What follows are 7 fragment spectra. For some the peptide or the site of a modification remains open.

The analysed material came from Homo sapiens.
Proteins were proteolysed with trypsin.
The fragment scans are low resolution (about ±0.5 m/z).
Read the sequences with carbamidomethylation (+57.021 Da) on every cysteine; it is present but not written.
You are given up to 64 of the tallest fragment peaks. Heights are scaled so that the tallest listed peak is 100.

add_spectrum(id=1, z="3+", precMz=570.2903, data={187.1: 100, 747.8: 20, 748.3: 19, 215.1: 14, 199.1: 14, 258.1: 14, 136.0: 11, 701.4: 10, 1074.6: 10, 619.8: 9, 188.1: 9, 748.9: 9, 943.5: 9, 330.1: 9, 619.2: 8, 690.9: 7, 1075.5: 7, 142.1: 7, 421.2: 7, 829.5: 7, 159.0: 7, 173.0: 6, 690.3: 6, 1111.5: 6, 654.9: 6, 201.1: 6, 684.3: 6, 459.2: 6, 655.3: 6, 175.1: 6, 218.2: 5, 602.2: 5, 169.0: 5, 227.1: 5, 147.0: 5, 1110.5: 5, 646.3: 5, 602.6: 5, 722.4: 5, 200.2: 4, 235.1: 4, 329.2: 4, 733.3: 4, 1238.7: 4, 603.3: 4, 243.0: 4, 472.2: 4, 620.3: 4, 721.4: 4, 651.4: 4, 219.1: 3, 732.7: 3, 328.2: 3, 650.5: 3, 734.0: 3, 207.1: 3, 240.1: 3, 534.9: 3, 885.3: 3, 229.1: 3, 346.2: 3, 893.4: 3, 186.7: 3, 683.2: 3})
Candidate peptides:
1) DVDAAYMNKVE[Methyl]LQAK (probable, 90%)
Measured neutral mass: 1707.849 Da
Order not shown by the fragments: D1-V2, V10-E11
Ion assignments: {"imm. Y": 136.0, "y1": 147.0, "a2": 187.1, "b2": 215.1, "y2": 218.2, "y3-H2O": 328.2, "y3-NH3": 329.2, "b3": 330.1, "y3": 346.2, "y4": 459.2, "b5": 472.2, "y10²⁺": 619.8, "y11²⁺": 654.9, "y6-NH3": 684.3, "y12²⁺": 690.3, "y6": 701.4, "y13²⁺": 747.8, "y7": 829.5, "y8": 943.5, "y9": 1074.6, "y9 isotope": 1075.5}

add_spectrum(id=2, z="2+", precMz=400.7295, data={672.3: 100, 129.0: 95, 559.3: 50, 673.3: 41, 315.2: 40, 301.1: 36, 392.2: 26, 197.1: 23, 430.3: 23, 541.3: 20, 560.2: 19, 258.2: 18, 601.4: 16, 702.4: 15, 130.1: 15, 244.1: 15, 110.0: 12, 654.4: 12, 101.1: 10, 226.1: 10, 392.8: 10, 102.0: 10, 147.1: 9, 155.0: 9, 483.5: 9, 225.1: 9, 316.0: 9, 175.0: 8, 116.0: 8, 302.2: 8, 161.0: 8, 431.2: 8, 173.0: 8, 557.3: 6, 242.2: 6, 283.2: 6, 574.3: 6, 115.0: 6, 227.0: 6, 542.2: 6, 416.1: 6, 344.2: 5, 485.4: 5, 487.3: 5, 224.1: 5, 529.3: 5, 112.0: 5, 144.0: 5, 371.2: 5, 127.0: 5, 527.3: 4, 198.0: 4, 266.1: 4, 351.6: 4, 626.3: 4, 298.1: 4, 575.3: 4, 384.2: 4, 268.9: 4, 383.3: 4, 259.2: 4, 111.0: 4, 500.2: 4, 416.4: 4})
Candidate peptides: no confident match
Measured neutral mass: 799.444 Da

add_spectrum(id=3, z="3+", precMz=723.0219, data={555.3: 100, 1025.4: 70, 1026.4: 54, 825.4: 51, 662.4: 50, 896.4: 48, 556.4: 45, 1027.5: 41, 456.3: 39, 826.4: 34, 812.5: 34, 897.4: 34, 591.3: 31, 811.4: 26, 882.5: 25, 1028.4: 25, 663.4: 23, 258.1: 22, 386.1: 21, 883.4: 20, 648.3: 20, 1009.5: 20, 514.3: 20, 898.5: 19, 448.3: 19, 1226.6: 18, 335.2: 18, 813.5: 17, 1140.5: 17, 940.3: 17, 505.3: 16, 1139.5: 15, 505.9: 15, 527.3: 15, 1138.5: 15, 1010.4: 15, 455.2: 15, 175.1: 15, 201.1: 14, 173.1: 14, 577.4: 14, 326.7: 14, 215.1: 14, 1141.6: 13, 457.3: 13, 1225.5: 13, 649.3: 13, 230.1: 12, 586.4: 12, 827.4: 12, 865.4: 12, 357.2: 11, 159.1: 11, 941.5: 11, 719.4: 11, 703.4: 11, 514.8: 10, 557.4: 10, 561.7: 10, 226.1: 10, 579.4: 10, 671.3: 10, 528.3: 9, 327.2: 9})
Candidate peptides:
1) GAEALQKIEEAYGDVSGLCR picked at isotope +1 (favoured, 80%)
Measured neutral mass: 2166.044 Da (M+1 peak)
Ion assignments: {"y1": 175.1, "a3": 230.1, "b3": 258.1, "y2": 335.2, "y3": 448.3, "y4": 505.3, "b8": 811.4, "b9": 940.3, "b9 isotope": 941.5, "y9-NH3": 1009.5, "y9-NH3 isotope": 1010.4, "b11": 1140.5, "b11 isotope": 1141.6, "y11": 1226.6}

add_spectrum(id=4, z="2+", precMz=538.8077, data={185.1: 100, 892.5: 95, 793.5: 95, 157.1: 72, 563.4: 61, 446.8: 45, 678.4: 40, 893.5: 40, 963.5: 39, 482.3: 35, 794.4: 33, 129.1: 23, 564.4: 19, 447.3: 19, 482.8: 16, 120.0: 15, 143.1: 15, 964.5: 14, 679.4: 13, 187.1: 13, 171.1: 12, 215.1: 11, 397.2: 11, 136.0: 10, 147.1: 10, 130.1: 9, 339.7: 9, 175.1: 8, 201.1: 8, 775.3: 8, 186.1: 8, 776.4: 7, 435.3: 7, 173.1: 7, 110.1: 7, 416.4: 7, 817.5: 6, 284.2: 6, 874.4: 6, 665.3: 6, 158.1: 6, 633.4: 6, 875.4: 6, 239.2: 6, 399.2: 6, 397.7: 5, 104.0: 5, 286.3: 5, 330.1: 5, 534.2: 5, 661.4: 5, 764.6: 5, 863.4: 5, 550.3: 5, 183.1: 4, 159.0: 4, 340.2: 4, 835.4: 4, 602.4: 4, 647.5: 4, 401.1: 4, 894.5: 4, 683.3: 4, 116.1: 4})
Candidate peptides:
1) LAAE[Methyl]DFRLK (probable, 90%)
Protein match: Keratin, type I cytoskeletal 20 (KRT20, P35900)
Protein positions: 150-158
Measured neutral mass: 1075.601 Da
Order not shown by the fragments: A3-E4
Ion assignments: {"imm. F": 120.0, "y1-H2O": 129.1, "y1": 147.1, "a2": 157.1, "b2": 185.1, "b3-NH3": 239.2, "y5²⁺": 339.7, "y3": 416.4, "y7²⁺": 446.8, "y8²⁺": 482.3, "y4": 563.4, "y4 isotope": 564.4, "a6": 633.4, "y5": 678.4, "y5 isotope": 679.4, "b7": 817.5, "y7-H2O": 874.4, "y7": 892.5, "y7 isotope": 893.5, "y8": 963.5, "y8 isotope": 964.5}

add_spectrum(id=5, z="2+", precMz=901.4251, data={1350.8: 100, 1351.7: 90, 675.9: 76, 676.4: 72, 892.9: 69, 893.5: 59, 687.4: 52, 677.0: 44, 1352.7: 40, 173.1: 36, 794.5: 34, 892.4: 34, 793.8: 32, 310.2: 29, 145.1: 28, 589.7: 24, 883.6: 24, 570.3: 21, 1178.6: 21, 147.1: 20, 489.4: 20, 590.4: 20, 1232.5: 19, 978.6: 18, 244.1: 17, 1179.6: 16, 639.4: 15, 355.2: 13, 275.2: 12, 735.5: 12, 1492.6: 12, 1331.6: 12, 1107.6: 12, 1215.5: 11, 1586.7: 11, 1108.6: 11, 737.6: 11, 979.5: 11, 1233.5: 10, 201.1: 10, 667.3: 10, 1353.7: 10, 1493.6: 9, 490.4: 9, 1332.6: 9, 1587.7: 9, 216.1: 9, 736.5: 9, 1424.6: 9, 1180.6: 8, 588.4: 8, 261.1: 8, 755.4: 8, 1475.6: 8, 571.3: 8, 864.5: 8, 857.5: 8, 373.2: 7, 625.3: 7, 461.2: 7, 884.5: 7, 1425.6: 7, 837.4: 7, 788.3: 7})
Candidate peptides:
1) QSPASPE[Methyl]RDYSPYYK (outside chance, 20%)
2) QSPASPER[Methyl]DYSPYYK (outside chance, 15%)
3) QSPASPERD[Methyl]YSPYYK (outside chance, 5%)
The fragments leave the site open.
Measured neutral mass: 1800.836 Da
Ion assignments for the first candidate: {"y1": 147.1, "b2": 216.1, "y2": 310.2, "y4": 570.3, "y4 isotope": 571.3, "y5-H2O": 639.4, "y13²⁺": 793.8, "y14²⁺": 837.4, "parent-H2O²⁺": 892.9, "b11-NH3": 1215.5, "b11": 1232.5, "b11 isotope": 1233.5, "y10": 1331.6, "y10 isotope": 1332.6, "b13-NH3": 1475.6, "b13": 1492.6, "b13 isotope": 1493.6, "y13": 1586.7, "y13 isotope": 1587.7}

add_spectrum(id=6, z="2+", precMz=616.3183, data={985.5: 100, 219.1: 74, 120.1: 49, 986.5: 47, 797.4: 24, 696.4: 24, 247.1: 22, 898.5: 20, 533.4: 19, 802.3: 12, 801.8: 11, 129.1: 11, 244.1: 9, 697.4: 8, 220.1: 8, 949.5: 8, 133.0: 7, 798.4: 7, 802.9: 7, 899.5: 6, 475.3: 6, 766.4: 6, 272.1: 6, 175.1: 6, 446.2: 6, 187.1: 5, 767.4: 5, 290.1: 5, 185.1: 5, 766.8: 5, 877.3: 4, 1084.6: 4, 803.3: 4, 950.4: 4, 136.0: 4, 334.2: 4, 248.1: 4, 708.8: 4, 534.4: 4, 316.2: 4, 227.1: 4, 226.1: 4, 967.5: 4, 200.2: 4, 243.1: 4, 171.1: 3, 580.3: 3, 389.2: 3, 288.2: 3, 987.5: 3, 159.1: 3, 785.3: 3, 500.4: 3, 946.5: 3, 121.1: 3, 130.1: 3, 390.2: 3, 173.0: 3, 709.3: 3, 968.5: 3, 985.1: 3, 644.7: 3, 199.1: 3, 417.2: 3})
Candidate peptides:
1) FVSTTYSGVTR[Methyl] (favoured, 75%)
Measured neutral mass: 1230.622 Da
Ion assignments: {"imm. Y": 136.0, "y1-H2O": 171.1, "a2": 219.1, "b2": 247.1, "y2-H2O": 272.1, "y2": 290.1, "b3-H2O": 316.2, "b3": 334.2, "y3": 389.2, "b4-H2O": 417.2, "y4": 446.2, "y5": 533.4, "y5 isotope": 534.4, "y6": 696.4, "y6 isotope": 697.4, "y7": 797.4, "y7 isotope": 798.4, "y8": 898.5, "y8 isotope": 899.5, "y9-H2O": 967.5, "y9": 985.5, "y9 isotope": 986.5, "y10": 1084.6}

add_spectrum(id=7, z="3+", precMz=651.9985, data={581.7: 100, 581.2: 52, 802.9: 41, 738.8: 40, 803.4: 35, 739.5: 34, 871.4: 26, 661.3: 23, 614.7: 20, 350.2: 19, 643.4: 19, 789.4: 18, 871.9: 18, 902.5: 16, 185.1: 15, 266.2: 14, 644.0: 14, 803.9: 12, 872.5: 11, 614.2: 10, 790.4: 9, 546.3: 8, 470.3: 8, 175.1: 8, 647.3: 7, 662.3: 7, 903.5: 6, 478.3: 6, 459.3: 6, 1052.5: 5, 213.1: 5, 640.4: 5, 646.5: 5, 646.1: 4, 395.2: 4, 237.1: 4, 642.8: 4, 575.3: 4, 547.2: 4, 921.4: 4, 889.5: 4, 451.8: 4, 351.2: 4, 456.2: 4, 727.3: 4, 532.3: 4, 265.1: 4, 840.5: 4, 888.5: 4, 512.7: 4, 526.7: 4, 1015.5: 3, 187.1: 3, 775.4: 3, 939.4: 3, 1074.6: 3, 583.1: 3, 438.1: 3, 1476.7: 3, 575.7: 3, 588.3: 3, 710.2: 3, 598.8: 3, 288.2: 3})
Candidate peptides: no peptide assigned
Measured neutral mass: 1952.974 Da